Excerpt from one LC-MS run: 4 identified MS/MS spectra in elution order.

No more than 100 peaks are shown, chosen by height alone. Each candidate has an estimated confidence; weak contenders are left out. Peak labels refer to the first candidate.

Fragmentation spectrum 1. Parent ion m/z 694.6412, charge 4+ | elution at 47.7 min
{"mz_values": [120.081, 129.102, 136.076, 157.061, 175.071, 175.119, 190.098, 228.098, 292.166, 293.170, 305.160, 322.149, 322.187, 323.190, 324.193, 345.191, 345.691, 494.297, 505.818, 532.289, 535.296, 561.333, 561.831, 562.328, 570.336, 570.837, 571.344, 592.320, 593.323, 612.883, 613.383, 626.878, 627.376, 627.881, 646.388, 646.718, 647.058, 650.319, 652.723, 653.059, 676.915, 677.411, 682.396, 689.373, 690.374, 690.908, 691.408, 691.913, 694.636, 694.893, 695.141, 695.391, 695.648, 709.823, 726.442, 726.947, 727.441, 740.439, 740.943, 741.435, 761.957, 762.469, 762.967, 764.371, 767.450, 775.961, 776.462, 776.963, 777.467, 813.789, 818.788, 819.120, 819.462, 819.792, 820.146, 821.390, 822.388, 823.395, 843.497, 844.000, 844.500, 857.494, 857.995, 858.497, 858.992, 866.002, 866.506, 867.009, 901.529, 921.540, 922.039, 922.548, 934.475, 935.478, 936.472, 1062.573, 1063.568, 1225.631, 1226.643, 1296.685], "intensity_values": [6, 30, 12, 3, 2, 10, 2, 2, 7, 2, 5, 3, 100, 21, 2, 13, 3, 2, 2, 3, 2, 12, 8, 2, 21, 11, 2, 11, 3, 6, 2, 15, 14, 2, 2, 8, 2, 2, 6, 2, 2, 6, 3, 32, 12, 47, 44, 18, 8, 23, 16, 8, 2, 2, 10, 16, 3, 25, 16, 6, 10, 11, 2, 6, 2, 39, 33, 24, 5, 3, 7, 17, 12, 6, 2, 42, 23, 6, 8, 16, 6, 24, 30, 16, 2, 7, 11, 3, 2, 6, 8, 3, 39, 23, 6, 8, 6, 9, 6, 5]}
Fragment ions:
m/z 175.12: y1
m/z 322.19: y2
m/z 764.37: y6
m/z 821.39: y7
m/z 934.48: y8
m/z 1062.57: y9
m/z 1225.63: y10
m/z 570.34: b11++
m/z 626.88: b12++
m/z 690.91: b13++
m/z 740.44: b14++
m/z 775.96: b15++
m/z 857.49: b16++
m/z 921.54: b17++
m/z 818.79: b23+++
m/z 305.16: y2-NH3
m/z 689.37: y12-H2O++
m/z 561.33: b11-H2O++
m/z 682.40: b13-NH3++
m/z 767.45: b15-NH3++
m/z 694.64: parent++++
m/z 292.17: internal YK
m/z 120.08: Imm-F
m/z 136.08: Imm-Y
m/z 293.17: internal YK M+1
m/z 323.19: y2 M+1
m/z 324.19: y2 M+2
m/z 561.83: b11-H2O++ M+1
m/z 562.33: b11-H2O++ M+2
m/z 570.84: b11++ M+1
m/z 627.38: b12++ M+1
m/z 627.88: b12++ M+2
m/z 691.41: b13++ M+1
m/z 691.91: b13++ M+2
m/z 694.89: parent++++ M+1
m/z 695.14: parent++++ M+2
m/z 695.39: parent++++ M+3
m/z 740.94: b14++ M+1
m/z 776.46: b15++ M+1
m/z 776.96: b15++ M+2
m/z 777.47: b15++ M+3
m/z 819.12: b23+++ M+1
m/z 822.39: y7 M+1
m/z 823.40: y7 M+2
m/z 858.00: b16++ M+1
m/z 858.50: b16++ M+2
m/z 858.99: b16++ M+3
m/z 922.04: b17++ M+1
m/z 922.55: b17++ M+2
m/z 935.48: y8 M+1
m/z 1063.57: y9 M+1
m/z 1226.64: y10 M+1
Top candidate: RAIQRVVGSATLQVAYKLGNNVDFR, probability 99%
Molecular formula: C122H203N39O35; Intensity explained: 76%; Bonds covered: 11 of 24

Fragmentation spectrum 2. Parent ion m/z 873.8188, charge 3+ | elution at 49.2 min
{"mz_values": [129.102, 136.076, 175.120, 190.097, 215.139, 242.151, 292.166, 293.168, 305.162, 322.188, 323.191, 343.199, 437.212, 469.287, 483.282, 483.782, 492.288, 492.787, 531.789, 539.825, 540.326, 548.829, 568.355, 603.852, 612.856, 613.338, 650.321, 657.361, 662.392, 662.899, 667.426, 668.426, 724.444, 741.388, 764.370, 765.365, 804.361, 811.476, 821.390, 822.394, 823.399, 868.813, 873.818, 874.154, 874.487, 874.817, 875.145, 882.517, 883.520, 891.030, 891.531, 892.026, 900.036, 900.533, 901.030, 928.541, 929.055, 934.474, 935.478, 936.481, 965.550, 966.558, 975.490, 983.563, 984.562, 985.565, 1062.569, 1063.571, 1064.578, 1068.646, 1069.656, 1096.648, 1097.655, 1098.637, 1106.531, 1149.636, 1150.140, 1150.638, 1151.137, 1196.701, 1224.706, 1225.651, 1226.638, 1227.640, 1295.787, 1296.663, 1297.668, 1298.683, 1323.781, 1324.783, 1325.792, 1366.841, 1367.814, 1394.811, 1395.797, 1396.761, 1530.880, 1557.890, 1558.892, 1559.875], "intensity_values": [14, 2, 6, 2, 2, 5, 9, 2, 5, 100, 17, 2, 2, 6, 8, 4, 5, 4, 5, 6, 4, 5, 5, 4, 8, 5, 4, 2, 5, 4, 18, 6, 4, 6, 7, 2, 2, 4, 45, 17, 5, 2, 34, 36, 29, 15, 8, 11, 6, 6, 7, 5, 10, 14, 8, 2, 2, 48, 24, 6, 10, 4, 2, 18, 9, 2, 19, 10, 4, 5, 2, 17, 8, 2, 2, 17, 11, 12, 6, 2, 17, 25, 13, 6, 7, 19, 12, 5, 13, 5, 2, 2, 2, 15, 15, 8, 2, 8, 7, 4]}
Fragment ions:
m/z 175.12: y1
m/z 322.19: y2
m/z 437.21: y3
m/z 650.32: y5
m/z 764.37: y6
m/z 821.39: y7
m/z 934.47: y8
m/z 1062.57: y9
m/z 531.79: y9++
m/z 1296.66: y11
m/z 469.29: b4
m/z 568.36: b5
m/z 667.43: b6
m/z 724.44: b7
m/z 811.48: b8
m/z 882.52: b9
m/z 983.56: b10
m/z 492.29: b10++
m/z 1096.65: b11
m/z 548.83: b11++
m/z 1224.71: b12
m/z 612.86: b12++
m/z 1323.78: b13
m/z 662.39: b13++
m/z 1394.81: b14
m/z 1557.89: b15
m/z 900.04: b17++
m/z 928.54: b18++
m/z 1149.64: b22++
m/z 305.16: y2-NH3
m/z 804.36: y7-NH3
m/z 965.55: b10-H2O
m/z 483.28: b10-H2O++
m/z 539.83: b11-H2O++
m/z 603.85: b12-H2O++
m/z 891.03: b17-H2O++
m/z 1068.65: a11
m/z 1295.79: a13
m/z 873.82: parent+++
m/z 215.14: internal TL
m/z 242.15: internal IQ
m/z 292.17: internal YK
m/z 343.20: internal TLQ
m/z 136.08: Imm-Y
m/z 293.17: internal YK M+1
m/z 323.19: y2 M+1
m/z 483.78: b10-H2O++ M+1
m/z 492.79: b10++ M+1
m/z 540.33: b11-H2O++ M+1
m/z 662.90: b13++ M+1
m/z 668.43: b6 M+1
m/z 822.39: y7 M+1
m/z 823.40: y7 M+2
m/z 874.15: parent+++ M+1
m/z 874.49: parent+++ M+2
m/z 874.82: parent+++ M+3
m/z 883.52: b9 M+1
m/z 891.53: b17-H2O++ M+1
m/z 892.03: b17-H2O++ M+2
m/z 900.53: b17++ M+1
m/z 901.03: b17++ M+2
m/z 935.48: y8 M+1
m/z 936.48: y8 M+2
m/z 966.56: b10-H2O M+1
m/z 984.56: b10 M+1
m/z 985.57: b10 M+2
m/z 1063.57: y9 M+1
m/z 1064.58: y9 M+2
m/z 1069.66: a11 M+1
m/z 1097.66: b11 M+1
m/z 1150.14: b22++ M+1
m/z 1150.64: b22++ M+2
m/z 1151.14: b22++ M+3
m/z 1297.67: y11 M+1
m/z 1324.78: b13 M+1
m/z 1325.79: b13 M+2
m/z 1558.89: b15 M+1
Top candidate: AIQRVVGSATLQVAYKLGNNVDFR, probability 99%
Molecular formula: C116H191N35O34; Intensity explained: 87%; Bonds covered: 19 of 23

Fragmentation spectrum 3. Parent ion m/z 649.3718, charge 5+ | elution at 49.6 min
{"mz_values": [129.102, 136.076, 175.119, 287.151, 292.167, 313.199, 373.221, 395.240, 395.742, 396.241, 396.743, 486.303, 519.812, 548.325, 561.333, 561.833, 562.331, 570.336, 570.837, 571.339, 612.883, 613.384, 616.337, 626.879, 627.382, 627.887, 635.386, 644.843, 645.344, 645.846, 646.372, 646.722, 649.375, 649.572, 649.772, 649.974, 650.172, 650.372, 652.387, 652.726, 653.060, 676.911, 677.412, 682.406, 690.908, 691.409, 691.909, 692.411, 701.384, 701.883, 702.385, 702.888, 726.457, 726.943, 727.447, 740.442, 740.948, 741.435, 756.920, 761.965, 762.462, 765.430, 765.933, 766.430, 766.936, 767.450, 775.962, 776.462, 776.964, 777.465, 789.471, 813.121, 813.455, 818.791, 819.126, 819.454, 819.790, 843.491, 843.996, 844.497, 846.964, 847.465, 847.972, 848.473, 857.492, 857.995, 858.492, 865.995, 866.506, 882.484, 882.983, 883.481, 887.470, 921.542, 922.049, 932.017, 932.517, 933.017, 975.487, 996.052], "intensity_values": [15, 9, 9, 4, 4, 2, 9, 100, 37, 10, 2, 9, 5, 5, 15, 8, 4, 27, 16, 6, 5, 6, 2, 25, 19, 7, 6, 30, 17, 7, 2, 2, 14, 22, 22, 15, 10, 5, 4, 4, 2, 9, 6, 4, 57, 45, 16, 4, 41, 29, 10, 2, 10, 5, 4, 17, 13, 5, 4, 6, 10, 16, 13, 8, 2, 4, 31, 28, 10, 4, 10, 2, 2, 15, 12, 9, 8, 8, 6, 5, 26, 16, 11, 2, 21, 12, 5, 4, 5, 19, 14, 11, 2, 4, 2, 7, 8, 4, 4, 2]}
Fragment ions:
m/z 175.12: y1
m/z 373.22: y3
m/z 486.30: y4
m/z 789.47: y6
m/z 395.24: y6++
m/z 616.34: y10++
m/z 644.84: y11++
m/z 701.38: y12++
m/z 765.43: y13++
m/z 846.96: y14++
m/z 882.48: y15++
m/z 932.02: y16++
m/z 996.05: y17++
m/z 313.20: b5++
m/z 519.81: b10++
m/z 570.34: b11++
m/z 626.88: b12++
m/z 690.91: b13++
m/z 740.44: b14++
m/z 775.96: b15++
m/z 857.49: b16++
m/z 921.54: b17++
m/z 652.39: b18+++
m/z 818.79: b23+++
m/z 887.47: y7-NH3
m/z 756.92: y13-NH3++
m/z 561.33: b11-H2O++
m/z 767.45: b15-NH3++
m/z 649.38: parent^5
m/z 292.17: internal YK
m/z 136.08: Imm-Y
m/z 395.74: y6++ M+1
m/z 396.24: y6++ M+2
m/z 396.74: y6++ M+3
m/z 561.83: b11-H2O++ M+1
m/z 562.33: b11-H2O++ M+2
m/z 570.84: b11++ M+1
m/z 571.34: b11++ M+2
m/z 627.38: b12++ M+1
m/z 627.89: b12++ M+2
m/z 645.34: y11++ M+1
m/z 645.85: y11++ M+2
m/z 649.57: parent^5 M+1
m/z 649.77: parent^5 M+2
m/z 649.97: parent^5 M+3
m/z 652.73: b18+++ M+1
m/z 653.06: b18+++ M+2
m/z 691.41: b13++ M+1
m/z 691.91: b13++ M+2
m/z 692.41: b13++ M+3
m/z 701.88: y12++ M+1
m/z 702.39: y12++ M+2
m/z 702.89: y12++ M+3
m/z 740.95: b14++ M+1
m/z 765.93: y13++ M+1
m/z 766.43: y13++ M+2
m/z 766.94: y13++ M+3
m/z 776.46: b15++ M+1
m/z 776.96: b15++ M+2
m/z 777.47: b15++ M+3
m/z 819.13: b23+++ M+1
m/z 819.45: b23+++ M+2
m/z 819.79: b23+++ M+3
m/z 847.47: y14++ M+1
m/z 847.97: y14++ M+2
m/z 848.47: y14++ M+3
m/z 858.00: b16++ M+1
m/z 858.49: b16++ M+2
m/z 882.98: y15++ M+1
m/z 883.48: y15++ M+2
m/z 922.05: b17++ M+1
m/z 932.52: y16++ M+1
m/z 933.02: y16++ M+2
Top candidate: RAIQRVVGSATLQVAYKLGNNVDFRIPTR, probability 99%
Molecular formula: C143H240N46O40; Intensity explained: 87%; Bonds covered: 15 of 28

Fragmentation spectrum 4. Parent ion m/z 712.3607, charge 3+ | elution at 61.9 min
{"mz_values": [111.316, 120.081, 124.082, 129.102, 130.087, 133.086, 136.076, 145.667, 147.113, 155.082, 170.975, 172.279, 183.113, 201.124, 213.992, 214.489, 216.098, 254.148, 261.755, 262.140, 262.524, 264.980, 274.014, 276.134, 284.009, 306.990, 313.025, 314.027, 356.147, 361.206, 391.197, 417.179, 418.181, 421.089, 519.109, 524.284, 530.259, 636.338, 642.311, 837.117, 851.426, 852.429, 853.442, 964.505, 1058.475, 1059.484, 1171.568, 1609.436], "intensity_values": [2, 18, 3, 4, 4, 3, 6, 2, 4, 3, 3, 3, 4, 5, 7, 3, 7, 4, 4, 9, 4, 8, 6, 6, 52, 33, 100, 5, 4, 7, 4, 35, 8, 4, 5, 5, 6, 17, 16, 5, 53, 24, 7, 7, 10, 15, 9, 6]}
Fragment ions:
m/z 147.11: y1
m/z 262.14: y2
m/z 361.21: y3
m/z 636.34: y5
m/z 851.43: y7
m/z 964.51: y8
m/z 642.31: b6
m/z 1058.48: b10
m/z 1171.57: b11
m/z 129.10: y1-H2O
m/z 130.09: y1-NH3
m/z 417.18: internal PGFD
m/z 530.26: internal PGFDL
m/z 120.08: Imm-F
m/z 418.18: internal PGFD M+1
m/z 852.43: y7 M+1
Top candidate: IGQDDLPGFDLISQFQVDK, probability 90%
Molecular formula: C96H147N23O32; Intensity explained: 41%; Bonds covered: 8 of 18

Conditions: Biological source: Homo sapiens. Digestion protease: trypsin. Fragmentation by HCD.